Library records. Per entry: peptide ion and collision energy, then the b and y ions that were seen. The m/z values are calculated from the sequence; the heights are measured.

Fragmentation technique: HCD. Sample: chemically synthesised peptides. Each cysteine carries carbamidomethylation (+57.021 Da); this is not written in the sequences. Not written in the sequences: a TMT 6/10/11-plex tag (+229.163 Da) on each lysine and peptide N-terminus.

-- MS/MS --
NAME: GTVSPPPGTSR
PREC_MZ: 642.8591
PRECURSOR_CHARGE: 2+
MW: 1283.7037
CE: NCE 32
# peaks
1110.599 / 12 [b10]
1023.567 / 6 [b9]
998.527 / 14 [y10]
922.520 / 6 [b8]
897.479 / 23 [y9]
798.410 / 49 [y8]
768.445 / 3 [b6]
711.378 / 70 [y7]
671.393 / 5 [b5]
614.326 / 12 [y6]
574.340 / 100 [b4]
517.273 / 6 [y5]
487.308 / 35 [b3]
420.220 / 1 [y4]
388.239 / 24 [b2]
363.199 / 2 [y3]
287.192 / 10 [b1]
262.151 / 2 [y2]
175.119 / 22 [y1]

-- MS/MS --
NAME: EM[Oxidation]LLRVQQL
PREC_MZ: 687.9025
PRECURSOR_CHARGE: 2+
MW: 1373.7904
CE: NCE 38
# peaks
1016.592 / 7 [y8]
869.557 / 32 [y7]
756.473 / 28 [y6]
732.416 / 19 [b4]
643.389 / 24 [y5]
622.355 / 18 [b8++]
619.332 / 50 [b3]
506.248 / 20 [b2]
494.297 / 3 [b6++]
487.287 / 4 [y4]
444.762 / 22 [b5++]
388.219 / 8 [y3]
359.213 / 100 [b1]
260.160 / 28 [y2]
132.102 / 11 [y1]

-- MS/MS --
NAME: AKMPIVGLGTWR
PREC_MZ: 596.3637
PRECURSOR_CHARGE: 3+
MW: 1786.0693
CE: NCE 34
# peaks
1129.619 / 2 [y10]
998.578 / 18 [y9]
901.525 / 3 [y8]
806.986 / 4 [b11++]
788.441 / 19 [y7]
743.942 / 7 [y11++]
713.946 / 20 [b10++]
689.373 / 20 [y6]
663.423 / 19 [b9++]
658.465 / 3 [b2]
634.912 / 16 [b8++]
632.352 / 5 [y5]
578.370 / 34 [b7++]
549.859 / 40 [b6++]
519.267 / 10 [y4]
500.325 / 84 [b5++]
462.246 / 2 [y3]
443.783 / 10 [b4++]
395.257 / 100 [b3++]
361.198 / 4 [y2]
329.736 / 30 [b2++]
301.207 / 8 [b1]
260.137 / 1 [y4++]
175.119 / 37 [y1]

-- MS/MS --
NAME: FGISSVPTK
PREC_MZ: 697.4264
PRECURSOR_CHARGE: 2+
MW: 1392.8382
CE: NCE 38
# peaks
1017.614 / 6 [y8]
960.593 / 2 [y7]
847.509 / 12 [y6]
820.477 / 22 [b6]
760.477 / 5 [y5]
721.408 / 32 [b5]
673.445 / 8 [y4]
634.376 / 13 [b4]
574.376 / 100 [y3]
547.344 / 21 [b3]
477.323 / 5 [y2]
434.260 / 29 [b2]
377.239 / 23 [b1]
376.276 / 31 [y1]

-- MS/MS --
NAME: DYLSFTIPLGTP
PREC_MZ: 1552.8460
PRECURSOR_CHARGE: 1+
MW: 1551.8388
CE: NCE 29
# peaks
1437.783 / 15 [b11]
1336.735 / 6 [b10]
1279.714 / 9 [b9]
1166.630 / 3 [b8]
1069.577 / 100 [b7]
956.493 / 55 [b6]
855.445 / 16 [b5]
708.377 / 11 [b4]
621.345 / 10 [b3]
597.361 / 2 [y6]
508.260 / 4 [b2]
484.277 / 9 [y5]
345.197 / 2 [b1]